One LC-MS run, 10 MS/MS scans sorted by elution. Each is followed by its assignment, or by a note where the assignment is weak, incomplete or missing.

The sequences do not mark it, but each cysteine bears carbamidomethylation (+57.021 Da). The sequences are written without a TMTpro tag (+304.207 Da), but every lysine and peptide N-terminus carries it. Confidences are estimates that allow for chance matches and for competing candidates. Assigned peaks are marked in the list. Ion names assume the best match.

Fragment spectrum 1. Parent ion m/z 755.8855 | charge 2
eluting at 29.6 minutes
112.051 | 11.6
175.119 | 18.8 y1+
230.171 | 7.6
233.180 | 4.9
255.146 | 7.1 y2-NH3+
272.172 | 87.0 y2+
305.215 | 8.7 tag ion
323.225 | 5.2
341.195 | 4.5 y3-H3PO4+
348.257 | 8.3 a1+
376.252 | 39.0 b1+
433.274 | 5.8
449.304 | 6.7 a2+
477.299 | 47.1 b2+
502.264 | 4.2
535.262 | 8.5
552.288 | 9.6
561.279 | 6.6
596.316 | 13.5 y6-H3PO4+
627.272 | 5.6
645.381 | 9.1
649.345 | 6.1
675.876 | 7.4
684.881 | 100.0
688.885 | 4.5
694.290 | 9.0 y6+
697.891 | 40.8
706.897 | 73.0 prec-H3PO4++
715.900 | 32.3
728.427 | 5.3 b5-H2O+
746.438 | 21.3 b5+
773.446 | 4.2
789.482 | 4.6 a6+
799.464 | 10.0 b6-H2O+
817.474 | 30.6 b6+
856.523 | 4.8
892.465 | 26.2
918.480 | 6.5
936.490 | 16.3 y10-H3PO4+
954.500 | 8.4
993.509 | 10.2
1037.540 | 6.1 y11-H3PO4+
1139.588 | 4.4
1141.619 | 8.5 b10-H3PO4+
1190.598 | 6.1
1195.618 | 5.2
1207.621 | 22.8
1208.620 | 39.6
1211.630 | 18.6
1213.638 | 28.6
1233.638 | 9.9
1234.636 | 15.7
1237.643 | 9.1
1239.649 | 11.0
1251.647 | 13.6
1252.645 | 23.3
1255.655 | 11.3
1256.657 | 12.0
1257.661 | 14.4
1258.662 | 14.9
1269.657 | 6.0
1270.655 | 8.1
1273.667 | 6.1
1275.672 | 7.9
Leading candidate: ATPATAPGTS(ph)PR (98%)
Mods: phosphorylation on S10; Monoisotopic mass: 1509.7513 Da; Matched intensity: 41%; Protein: Arf-GAP with GTPase, ANK repeat and PH domain-containing protein 3 (AGAP3, Q96P47); Order not shown by the fragments: P3-T5, P7-S10

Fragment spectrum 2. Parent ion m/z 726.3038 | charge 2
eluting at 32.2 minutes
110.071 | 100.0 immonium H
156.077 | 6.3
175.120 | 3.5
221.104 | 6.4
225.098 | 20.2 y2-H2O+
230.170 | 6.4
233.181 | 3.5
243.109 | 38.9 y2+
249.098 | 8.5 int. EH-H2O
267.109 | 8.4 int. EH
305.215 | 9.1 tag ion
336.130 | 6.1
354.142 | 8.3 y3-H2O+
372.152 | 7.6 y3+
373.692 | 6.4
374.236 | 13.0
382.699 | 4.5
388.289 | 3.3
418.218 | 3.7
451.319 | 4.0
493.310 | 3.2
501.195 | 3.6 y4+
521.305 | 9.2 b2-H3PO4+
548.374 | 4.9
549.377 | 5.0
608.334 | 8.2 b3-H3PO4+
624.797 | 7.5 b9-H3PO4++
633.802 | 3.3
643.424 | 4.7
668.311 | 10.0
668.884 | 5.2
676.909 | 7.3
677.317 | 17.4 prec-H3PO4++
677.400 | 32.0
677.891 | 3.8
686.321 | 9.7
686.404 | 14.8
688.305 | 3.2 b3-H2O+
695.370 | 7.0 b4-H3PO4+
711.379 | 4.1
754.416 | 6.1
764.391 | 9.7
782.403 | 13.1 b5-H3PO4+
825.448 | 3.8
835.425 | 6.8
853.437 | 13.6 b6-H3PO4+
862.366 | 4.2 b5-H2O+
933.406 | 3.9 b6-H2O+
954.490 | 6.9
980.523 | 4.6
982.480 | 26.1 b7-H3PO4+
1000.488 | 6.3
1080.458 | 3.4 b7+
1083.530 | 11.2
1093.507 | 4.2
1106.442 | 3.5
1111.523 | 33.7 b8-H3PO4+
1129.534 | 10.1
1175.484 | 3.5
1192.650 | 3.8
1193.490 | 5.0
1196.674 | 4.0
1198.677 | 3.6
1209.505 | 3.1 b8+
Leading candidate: S(ph)FSSSAEEHS (98%)
Mods: phosphorylation on S1; Monoisotopic mass: 1450.5938 Da; Matched intensity: 57%; Protein: Small glutamine-rich tetratricopeptide repeat-containing protein beta (SGTB, Q96EQ0); Order not shown by the fragments: S1-A6, H9-S10

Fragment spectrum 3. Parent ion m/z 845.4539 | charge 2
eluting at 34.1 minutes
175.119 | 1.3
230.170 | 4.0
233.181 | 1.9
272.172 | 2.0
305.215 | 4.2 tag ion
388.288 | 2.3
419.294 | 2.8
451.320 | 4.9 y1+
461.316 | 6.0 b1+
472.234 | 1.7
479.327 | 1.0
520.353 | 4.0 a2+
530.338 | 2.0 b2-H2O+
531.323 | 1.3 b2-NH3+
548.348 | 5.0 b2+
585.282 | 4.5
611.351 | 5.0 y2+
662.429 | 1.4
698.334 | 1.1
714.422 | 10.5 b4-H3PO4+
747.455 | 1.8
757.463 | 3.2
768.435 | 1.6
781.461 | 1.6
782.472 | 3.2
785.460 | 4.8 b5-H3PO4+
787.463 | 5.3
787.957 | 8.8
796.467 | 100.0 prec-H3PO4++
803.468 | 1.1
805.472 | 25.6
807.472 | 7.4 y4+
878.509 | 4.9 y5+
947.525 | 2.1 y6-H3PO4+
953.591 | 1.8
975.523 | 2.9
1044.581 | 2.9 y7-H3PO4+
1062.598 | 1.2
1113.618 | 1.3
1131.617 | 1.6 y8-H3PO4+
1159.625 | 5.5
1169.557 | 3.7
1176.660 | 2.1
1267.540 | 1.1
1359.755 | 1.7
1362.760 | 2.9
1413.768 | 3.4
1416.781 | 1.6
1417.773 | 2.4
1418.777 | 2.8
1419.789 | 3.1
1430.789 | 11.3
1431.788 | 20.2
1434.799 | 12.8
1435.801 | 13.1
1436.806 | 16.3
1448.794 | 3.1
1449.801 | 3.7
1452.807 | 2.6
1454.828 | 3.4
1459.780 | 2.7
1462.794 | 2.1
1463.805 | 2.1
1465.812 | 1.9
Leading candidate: RSPS(ph)APVCK (98%)
Mods: phosphorylation on S4; Monoisotopic mass: 1688.8930 Da; Matched intensity: 44%; Protein: Protein FAM117B (FAM117B, Q6P1L5); Order not shown by the fragments: P3-S4, P6-V7

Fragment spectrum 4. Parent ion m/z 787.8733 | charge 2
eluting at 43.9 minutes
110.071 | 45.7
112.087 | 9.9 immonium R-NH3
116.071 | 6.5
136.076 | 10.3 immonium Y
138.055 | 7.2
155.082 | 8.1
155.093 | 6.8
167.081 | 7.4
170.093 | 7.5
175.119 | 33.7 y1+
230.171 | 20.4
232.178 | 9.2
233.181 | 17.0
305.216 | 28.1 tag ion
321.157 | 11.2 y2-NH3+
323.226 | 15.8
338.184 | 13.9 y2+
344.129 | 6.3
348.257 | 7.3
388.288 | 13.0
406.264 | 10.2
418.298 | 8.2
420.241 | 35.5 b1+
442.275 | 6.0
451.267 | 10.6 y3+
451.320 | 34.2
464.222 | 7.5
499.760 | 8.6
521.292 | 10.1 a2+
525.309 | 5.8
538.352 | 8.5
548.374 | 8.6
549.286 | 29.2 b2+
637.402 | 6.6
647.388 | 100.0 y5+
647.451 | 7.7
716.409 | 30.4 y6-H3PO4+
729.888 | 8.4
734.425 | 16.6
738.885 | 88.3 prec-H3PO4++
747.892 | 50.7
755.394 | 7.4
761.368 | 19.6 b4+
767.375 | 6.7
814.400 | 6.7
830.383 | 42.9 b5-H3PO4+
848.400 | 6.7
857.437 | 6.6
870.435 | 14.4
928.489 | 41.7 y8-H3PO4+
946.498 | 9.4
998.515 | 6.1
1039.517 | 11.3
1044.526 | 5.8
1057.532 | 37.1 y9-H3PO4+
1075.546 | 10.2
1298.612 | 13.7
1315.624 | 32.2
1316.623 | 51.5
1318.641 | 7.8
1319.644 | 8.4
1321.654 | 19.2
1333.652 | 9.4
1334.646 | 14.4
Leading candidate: DEPDS(ph)PVLYR (99%)
Mods: phosphorylation on S5; Monoisotopic mass: 1573.7350 Da; Matched intensity: 47%; Protein: Ras association domain-containing protein 6 (RASSF6, Q6ZTQ3); Order not shown by the fragments: P3-D4, P6-V7

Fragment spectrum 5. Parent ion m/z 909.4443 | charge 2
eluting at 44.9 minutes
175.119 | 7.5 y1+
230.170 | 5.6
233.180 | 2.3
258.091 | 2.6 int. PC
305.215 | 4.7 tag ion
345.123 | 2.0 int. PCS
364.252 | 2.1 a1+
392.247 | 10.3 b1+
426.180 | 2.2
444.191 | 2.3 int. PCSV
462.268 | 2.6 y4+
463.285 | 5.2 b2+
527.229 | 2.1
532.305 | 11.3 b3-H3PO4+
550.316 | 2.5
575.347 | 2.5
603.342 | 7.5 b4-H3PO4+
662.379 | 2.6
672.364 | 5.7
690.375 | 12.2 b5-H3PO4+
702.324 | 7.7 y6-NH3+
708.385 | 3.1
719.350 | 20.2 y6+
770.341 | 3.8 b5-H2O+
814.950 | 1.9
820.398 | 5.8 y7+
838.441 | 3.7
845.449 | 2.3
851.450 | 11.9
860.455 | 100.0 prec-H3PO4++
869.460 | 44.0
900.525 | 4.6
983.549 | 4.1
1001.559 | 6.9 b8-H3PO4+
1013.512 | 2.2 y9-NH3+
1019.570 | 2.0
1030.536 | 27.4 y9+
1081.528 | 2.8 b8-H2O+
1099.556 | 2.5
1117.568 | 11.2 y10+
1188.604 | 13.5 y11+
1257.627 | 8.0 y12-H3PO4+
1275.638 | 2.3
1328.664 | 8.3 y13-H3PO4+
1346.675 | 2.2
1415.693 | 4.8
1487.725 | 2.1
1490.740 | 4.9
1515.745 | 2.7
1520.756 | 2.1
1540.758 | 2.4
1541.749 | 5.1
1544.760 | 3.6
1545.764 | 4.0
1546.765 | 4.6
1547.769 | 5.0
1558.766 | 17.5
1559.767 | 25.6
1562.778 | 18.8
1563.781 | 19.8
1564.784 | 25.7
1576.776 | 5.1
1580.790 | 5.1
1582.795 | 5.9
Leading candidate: SAS(ph)ASPLTPCSVTR (98%)
Mods: phosphorylation on S3; Monoisotopic mass: 1816.8715 Da; Matched intensity: 51%; Protein: MAP7 domain-containing protein 1 (MAP7D1, Q3KQU3); Order not shown by the fragments: P6-L7, P9-C10, S11-T13

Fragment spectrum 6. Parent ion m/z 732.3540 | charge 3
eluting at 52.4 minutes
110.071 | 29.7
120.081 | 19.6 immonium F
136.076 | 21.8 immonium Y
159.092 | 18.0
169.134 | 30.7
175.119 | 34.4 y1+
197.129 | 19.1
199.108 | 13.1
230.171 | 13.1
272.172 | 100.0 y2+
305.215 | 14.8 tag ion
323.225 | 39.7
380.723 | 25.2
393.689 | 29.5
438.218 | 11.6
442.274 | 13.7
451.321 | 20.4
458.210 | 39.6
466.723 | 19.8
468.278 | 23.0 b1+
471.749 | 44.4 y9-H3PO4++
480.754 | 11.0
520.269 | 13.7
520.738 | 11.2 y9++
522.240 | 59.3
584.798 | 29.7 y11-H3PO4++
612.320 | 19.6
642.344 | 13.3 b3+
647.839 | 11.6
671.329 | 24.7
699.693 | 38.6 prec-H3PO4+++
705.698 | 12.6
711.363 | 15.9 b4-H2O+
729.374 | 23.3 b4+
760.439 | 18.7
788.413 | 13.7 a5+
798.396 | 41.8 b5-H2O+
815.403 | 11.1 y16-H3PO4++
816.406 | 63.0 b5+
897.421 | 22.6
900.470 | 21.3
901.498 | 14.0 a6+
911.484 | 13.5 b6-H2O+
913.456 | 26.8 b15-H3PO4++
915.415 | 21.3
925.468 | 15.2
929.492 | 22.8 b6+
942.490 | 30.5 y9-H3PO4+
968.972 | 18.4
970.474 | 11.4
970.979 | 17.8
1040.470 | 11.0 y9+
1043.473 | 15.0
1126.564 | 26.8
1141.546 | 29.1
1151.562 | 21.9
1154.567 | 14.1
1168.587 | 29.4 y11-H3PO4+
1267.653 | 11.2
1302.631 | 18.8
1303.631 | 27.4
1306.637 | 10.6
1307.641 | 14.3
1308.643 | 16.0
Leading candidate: YSSSSIPEPFGSRGS(ph)PR (90%); or YSSSSIPEPFGS(ph)RGSPR (5%)
Mods: phosphorylation on S15; Monoisotopic mass: 2194.0381 Da; Matched intensity: 45%; Protein: RelA-associated inhibitor (PPP1R13L, Q8WUF5); Order not shown by the fragments: P7-E8, P9-S15

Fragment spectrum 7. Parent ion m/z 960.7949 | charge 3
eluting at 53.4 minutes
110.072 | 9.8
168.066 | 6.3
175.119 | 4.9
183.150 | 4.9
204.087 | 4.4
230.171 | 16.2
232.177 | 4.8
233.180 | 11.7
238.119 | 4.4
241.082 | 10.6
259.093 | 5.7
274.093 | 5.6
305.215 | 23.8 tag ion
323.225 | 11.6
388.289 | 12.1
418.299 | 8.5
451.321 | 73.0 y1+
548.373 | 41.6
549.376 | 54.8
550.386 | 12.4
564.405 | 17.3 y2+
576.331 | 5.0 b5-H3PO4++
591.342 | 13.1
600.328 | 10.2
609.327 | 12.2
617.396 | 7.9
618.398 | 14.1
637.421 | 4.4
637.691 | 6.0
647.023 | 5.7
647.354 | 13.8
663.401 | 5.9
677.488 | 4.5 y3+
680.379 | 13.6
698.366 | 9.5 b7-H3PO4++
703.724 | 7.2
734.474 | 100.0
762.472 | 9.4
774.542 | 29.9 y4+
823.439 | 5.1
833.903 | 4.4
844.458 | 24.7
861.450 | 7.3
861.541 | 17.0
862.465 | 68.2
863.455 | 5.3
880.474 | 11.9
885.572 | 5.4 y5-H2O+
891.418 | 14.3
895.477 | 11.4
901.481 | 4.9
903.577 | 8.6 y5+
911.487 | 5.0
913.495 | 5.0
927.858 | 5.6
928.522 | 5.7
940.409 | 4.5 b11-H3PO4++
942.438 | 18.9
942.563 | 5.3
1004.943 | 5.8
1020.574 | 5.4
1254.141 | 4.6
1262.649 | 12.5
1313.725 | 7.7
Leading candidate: KESES(ph)EDS(ph)SDDEPLIK (35%); or KESES(ph)EDSS(ph)DDEPLIK (30%); or KES(ph)ESEDS(ph)SDDEPLIK (10%); or KES(ph)ESEDSS(ph)DDEPLIK (10%)
Protein: Protein DEK (DEK, P35659)

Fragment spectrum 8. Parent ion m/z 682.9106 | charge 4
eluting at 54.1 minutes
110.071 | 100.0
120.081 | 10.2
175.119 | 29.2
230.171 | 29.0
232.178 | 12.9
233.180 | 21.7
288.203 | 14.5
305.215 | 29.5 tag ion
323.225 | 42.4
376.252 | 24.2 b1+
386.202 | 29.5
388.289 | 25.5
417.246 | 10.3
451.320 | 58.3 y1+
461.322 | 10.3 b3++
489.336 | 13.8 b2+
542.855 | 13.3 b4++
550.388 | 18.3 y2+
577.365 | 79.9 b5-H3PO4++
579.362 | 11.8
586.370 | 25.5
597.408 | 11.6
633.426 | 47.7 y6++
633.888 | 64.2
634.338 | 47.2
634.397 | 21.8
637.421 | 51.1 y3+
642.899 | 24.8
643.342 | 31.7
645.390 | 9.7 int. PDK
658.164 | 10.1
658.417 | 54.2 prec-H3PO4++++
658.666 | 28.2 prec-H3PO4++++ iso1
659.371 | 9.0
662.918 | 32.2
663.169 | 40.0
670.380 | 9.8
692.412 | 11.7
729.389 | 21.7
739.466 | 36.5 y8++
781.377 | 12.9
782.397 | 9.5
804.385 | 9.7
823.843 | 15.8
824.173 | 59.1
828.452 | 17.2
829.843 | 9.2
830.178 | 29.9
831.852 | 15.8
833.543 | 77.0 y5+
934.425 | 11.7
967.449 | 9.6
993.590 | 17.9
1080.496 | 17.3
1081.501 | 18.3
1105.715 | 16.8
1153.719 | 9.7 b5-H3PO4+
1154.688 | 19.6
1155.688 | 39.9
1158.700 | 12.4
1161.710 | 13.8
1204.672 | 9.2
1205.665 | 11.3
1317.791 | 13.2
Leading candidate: ALKYS(ph)PDKPVSVK (99%)
Mods: phosphorylation on S5; Monoisotopic mass: 2727.6082 Da; Matched intensity: 34%; Protein: Sodium bicarbonate cotransporter 3 (SLC4A7, Q9Y6M7); Order not shown by the fragments: P6-D7, P9-V10

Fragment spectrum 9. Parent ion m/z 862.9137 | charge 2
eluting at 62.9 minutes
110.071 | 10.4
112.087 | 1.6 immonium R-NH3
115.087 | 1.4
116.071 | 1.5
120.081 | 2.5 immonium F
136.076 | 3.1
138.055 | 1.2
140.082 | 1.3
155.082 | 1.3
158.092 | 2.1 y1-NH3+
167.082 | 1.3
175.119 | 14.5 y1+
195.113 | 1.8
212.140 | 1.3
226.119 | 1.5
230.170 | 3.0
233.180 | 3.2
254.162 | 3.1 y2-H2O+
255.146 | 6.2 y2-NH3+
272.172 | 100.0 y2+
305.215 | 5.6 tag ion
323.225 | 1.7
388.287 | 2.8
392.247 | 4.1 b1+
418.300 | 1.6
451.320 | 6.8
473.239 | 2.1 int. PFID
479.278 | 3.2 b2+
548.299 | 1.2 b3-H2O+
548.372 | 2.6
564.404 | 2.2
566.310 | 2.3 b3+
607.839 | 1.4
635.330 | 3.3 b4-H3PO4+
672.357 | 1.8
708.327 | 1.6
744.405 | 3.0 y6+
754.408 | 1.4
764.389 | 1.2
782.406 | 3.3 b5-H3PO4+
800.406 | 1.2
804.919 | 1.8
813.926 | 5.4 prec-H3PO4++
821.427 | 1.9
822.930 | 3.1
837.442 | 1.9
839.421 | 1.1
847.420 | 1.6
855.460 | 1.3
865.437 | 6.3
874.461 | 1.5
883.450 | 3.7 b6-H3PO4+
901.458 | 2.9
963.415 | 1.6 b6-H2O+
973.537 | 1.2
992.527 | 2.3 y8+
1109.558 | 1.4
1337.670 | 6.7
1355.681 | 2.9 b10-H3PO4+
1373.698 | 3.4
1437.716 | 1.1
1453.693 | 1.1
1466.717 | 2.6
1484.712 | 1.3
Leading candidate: SSSS(ph)FTPFIDPR (80%); or SSSSFT(ph)PFIDPR (15%); or SSS(ph)SFTPFIDPR (5%)
Protein: Mitogen-activated protein kinase kinase kinase kinase 4 (MAP4K4, O95819)

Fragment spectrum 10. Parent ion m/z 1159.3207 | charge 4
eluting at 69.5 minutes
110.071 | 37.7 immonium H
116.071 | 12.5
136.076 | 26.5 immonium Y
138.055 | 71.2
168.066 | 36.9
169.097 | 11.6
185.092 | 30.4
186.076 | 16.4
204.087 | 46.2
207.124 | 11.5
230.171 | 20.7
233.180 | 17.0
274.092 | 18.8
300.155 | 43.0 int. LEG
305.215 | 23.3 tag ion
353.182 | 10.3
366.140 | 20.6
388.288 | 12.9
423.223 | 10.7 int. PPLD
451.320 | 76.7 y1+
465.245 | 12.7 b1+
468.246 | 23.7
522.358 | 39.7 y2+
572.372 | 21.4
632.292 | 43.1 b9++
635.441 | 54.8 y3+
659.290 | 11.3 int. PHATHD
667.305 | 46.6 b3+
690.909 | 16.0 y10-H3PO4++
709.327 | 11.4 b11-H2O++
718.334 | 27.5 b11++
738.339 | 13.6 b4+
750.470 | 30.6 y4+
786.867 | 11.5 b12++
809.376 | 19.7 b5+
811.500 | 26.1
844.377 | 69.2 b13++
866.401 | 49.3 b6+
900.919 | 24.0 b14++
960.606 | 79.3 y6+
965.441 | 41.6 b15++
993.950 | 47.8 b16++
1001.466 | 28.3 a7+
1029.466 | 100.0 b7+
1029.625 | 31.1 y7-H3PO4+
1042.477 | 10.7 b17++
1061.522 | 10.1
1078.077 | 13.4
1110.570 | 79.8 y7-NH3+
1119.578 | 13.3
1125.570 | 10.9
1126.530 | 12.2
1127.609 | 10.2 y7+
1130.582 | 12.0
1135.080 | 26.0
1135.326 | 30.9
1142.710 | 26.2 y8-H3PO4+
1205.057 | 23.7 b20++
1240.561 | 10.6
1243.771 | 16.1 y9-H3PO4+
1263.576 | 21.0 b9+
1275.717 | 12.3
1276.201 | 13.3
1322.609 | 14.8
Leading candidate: CSDAAGYPHATHDLEGPPLDAYSIQGQHTIS(ph)PLDLAK (99%)
Mods: phosphorylation on S31; Monoisotopic mass: 4633.2446 Da; Matched intensity: 67%; Protein: Poly(rC)-binding protein 1 (PCBP1, Q15365); Order not shown by the fragments: S2-D3, P8-H9, A10-T11, P18-D20, A21-I30, P32-L33

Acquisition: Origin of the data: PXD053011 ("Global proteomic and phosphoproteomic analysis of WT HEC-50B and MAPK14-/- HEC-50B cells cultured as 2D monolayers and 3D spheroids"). The biological material was derived from Homo sapiens. Enzyme: trypsin. Acquisition: HCD on Orbitrap Exploris 480.